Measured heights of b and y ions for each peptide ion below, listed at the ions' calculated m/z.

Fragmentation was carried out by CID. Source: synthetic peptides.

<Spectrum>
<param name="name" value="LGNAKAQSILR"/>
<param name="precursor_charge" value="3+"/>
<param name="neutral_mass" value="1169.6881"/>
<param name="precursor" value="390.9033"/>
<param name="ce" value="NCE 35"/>
<mz>171.1128 175.1190 201.1472 242.6475 244.6632 278.1661 285.1557 288.2030 308.6925 342.1954 344.2110 356.1928 401.2871 408.2585 442.2534 443.7771 484.2878 488.3191 498.7955 500.7986 529.3093 555.3250 616.3777 683.3835 687.4148 770.4155</mz>
<intensity>16 8 6 9 8 14 4 42 10 44 8 4 32 1 13 8 13 88 3 100 42 14 4 6 1 2</intensity>
<label>"b2" "y1" "y3^2" "b5^2" "y4^2" "b6^2" "b3" "y2" "y5^2" "b7^2" "y6^2" "b4" "y3" "y7^2" "b9^2" "y8^2" "b5" "y4" "b10^2" "y9^2" "y10^2" "b6" "y5" "b7" "y6" "b8"</label>
</Spectrum>

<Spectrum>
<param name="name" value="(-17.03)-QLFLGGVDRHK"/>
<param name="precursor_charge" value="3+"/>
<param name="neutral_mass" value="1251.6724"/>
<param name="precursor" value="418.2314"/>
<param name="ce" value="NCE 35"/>
<mz>225.1234 356.1985 372.1918 384.7092 441.2512 485.2758 514.7855 542.2973 553.7907</mz>
<intensity>3 9 24 100 45 9 39 2 1</intensity>
<label>"b2" "y6^2" "b3" "y7^2" "y8^2" "b4" "y9^2" "b5" "b10^2"</label>
</Spectrum>

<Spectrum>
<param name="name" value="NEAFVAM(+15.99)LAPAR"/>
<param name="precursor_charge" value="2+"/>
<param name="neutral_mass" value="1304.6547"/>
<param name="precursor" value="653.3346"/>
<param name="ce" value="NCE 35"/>
<mz>244.0928 315.1299 343.2088 414.2459 422.7391 462.1983 496.2733 527.3300 531.7919 561.2667 596.3132 632.3038 674.3654 745.4025 779.3392 844.4709 892.4233 963.4604 991.5394 1060.5132 1062.5764 1131.5503</mz>
<intensity>6 10 99 38 2 10 1 11 5 12 9 14 9 28 6 20 29 100 13 2 9 2</intensity>
<label>"b2" "b3" "y3" "y4" "y8^2" "b4" "y9^2" "y5" "y10^2" "b5" "y11^2" "b6" "y6" "y7" "b7" "y8" "b8" "b9" "y9" "b10" "y10" "b11"</label>
</Spectrum>

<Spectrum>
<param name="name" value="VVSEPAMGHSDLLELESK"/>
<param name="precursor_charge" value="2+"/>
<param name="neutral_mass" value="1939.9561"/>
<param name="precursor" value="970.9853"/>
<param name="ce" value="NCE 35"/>
<mz>363.1874 415.2187 476.2715 498.2344 555.7479 583.3086 585.8037 605.3141 614.3144 679.8347 714.3491 715.3532 718.3981 733.3532 763.8796 771.3705 789.8953 828.4009 831.4822 854.4166 871.9169 897.9326 908.4294 921.4511 946.5092 995.4615 1033.5411 1110.4884 1170.6001 1223.5725 1227.6216 1336.6566 1358.6620 1429.6991 1465.6991 1526.7520 1578.7832 1707.8258 1742.8265 1794.8578</mz>
<intensity>2 1 8 4 2 2 1 7 2 3 2 3 5 2 100 4 1 4 11 1 48 3 9 3 5 3 17 7 14 4 36 12 11 6 13 38 8 10 3 1</intensity>
<label>"y3" "b4" "y4" "b10^2" "b11^2" "b6" "y10^2" "y5" "y11^2" "y12^2" "b7" "y13^2" "y6" "b14^2" "y14^2" "b8" "b15^2" "y15^2" "y7" "b16^2" "y16^2" "b17^2" "b9" "y17^2" "y8" "b10" "y9" "b11" "y10" "b12" "y11" "b13" "y12" "y13" "b14" "y14" "b15" "b16" "y16" "b17"</label>
</Spectrum>

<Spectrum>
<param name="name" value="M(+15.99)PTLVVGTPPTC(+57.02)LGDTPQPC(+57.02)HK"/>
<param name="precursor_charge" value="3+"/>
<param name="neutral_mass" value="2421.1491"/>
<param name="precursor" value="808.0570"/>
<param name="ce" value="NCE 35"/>
<mz>245.0954 284.1717 346.1431 383.6869 434.2107 444.2024 459.2272 491.7242 520.2349 541.2551 558.2956 576.7770 656.7923 657.3640 669.3137 707.3161 714.3855 755.8425 766.3665 815.4332 854.8927 867.4141 883.4034 912.4859 932.9377 982.4411 1009.5387 1039.4625 1089.5377 1110.5863 1138.0641 1138.5291 1152.5466 1270.6171 1312.5773 1510.6777 1555.7495 1607.7305</mz>
<intensity>3 2 2 2 11 2 8 1 4 19 17 3 3 21 3 4 13 7 23 7 27 18 85 2 100 72 3 44 22 1 3 8 3 2 2 1 2 2</intensity>
<label>"b2" "y2" "b3" "y6^2" "y7^2" "y3" "b4" "y8^2" "y9^2" "y4" "b5" "y10^2" "y11^2" "b6" "y5" "y12^2" "b7" "y13^2" "y6" "b8" "y15^2" "y7" "y16^2" "b9" "y17^2" "y8" "b10" "y9" "y20^2" "b11" "y21^2" "b21^2" "y10" "b12" "y11" "y13" "b15" "y14"</label>
</Spectrum>